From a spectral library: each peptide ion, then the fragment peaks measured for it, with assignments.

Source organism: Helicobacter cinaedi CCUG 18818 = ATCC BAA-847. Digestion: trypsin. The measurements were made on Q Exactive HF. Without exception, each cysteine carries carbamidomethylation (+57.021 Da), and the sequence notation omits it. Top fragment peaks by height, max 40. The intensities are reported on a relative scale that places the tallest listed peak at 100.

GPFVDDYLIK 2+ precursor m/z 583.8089
```
1053.6415;33.33
1012.5354;34.11 y(8)
883.5359;61.67
865.4669;37.38 y(7)
854.4042;10.23
796.5037;90.04
766.3987;46.58 y(6)
757.3635;15.56
699.4531;13.38
651.3712;13.38 y(5)
624.3352;51.90
606.2695;12.49
571.3929;20.74
536.3441;18.70 y(4)
507.2086;36.16 internal DDYL
458.3073;18.30
398.7553;26.12
394.1242;39.55 internal DDY
392.1813;11.08 internal DYL
381.1741;15.55
373.2810;15.38 y(3)
373.2231;13.88
302.1494;32.30 b(3)
284.1962;14.58
274.1552;12.84 a(3)
260.1968;22.16 y(2)
258.1458;14.77
226.1183;14.86
219.1486;11.49
217.1335;13.04
201.1232;9.28
199.1808;22.42
171.1129;10.53
155.0815;86.23 b(2)
147.1129;24.41 y(1)
136.0759;17.87 imm Y
130.0865;14.94 y(1)-NH3
129.1024;17.16 y(1)-H2O
127.0868;100.00 a(2)
120.0811;43.53 imm F
```
Match probability: 0.99